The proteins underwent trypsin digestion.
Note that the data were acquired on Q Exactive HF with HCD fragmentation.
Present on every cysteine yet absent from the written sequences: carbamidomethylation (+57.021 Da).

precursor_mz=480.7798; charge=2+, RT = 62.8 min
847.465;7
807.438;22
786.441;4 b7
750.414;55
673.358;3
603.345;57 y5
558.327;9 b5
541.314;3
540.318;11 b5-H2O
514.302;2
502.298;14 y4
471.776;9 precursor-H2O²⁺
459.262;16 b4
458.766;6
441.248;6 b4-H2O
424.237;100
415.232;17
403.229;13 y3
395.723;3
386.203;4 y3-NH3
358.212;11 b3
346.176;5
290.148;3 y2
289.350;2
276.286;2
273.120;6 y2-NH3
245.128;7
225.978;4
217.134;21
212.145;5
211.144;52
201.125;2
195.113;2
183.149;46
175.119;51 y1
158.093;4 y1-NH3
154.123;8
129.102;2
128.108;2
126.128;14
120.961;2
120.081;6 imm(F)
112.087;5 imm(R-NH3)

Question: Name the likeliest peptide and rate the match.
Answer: FIPTVLDR
Match confidence: highly likely, 90%
Other candidates: IFPTVLDR [less likely, 5%]